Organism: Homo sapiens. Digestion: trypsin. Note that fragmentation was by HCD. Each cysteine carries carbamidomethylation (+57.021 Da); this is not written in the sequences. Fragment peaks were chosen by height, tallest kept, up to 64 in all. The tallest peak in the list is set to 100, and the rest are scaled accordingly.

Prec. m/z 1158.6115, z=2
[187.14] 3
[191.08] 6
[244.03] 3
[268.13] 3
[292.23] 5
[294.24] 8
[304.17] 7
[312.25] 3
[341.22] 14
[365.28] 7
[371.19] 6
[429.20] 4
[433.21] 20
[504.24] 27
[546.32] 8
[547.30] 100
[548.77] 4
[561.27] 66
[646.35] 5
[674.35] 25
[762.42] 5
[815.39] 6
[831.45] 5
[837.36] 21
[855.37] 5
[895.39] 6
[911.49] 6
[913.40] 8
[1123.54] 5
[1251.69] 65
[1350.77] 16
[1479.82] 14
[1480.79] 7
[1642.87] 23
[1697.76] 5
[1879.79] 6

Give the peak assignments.
191.08 is b(1); 304.17 is b(2); 341.22 is y(3); 371.19 is internal LEAG; 433.21 is b(3); 504.24 is b(4); 561.27 is b(5); 674.35 is b(6); 815.39 is y(8); 1251.69 is y(12); 1350.77 is y(13); 1479.82 is y(14); 1642.87 is y(15)

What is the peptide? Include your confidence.
(carb)-FLEAGIYEVPIIITDSGNPPK
Estimated probability: 99%